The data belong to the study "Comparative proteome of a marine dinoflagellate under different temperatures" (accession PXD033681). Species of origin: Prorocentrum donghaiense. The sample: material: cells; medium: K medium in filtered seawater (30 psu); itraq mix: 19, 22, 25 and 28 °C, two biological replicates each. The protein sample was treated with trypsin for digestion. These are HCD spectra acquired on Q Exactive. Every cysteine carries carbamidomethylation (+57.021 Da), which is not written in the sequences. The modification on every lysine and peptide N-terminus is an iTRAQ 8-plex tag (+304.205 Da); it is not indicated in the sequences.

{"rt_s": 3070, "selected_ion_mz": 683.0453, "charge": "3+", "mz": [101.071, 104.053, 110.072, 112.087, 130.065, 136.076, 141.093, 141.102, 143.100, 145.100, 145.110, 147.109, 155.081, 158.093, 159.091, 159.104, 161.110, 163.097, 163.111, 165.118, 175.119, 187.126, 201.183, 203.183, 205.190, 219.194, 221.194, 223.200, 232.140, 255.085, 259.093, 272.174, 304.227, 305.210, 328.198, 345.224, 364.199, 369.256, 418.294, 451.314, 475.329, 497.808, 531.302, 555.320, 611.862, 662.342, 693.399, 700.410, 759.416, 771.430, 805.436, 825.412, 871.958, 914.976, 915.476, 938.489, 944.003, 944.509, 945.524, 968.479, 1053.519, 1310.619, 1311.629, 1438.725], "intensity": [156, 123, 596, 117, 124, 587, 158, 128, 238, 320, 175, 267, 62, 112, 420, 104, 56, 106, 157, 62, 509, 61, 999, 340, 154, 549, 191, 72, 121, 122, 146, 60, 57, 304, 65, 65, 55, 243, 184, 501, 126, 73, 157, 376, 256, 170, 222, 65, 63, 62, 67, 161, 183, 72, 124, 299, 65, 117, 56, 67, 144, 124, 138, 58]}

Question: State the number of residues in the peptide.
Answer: 11 residues.

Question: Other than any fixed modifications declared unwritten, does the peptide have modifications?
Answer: No reportable modification.

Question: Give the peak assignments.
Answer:
175.12  y1 +R
232.14  y2 +G
345.22  y3 +L
531.30  y4 +W
662.34  y5 +M
825.41  y6 +Y
938.49  y7 +L
1053.52  y8 +D
1310.62  y10 +QE
369.26  b1(2+) +K
497.81  b3(2+) +QE
555.32  b4(2+) +D
611.86  b5(2+) +L
693.40  b6(2+) +Y
158.09  y1-17
328.20  y3-17
101.07  immonium Q
104.05  immonium M
112.09  immonium R-17
136.08  immonium Y
159.09  immonium W
305.21  cleaved tag
1311.63  y10 isotope

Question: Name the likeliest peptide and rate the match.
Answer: KQEDLYMWLGR (99%)

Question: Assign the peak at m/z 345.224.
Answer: The ion observed at m/z 345.224 is y3. It represents the last 3 residues (LGR), charge 1+.

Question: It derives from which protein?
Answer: Brix domain-containing protein (PCOR1329_LOCUS30677, A0ABN9SLN5, Prorocentrum cordatum), residues 105 to 115.

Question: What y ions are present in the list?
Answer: y1, y2, y3, y4, y5, y6, y7, y8 and y10.

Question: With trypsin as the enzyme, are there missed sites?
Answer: The enzyme failed to cut after K1, giving a count of 1.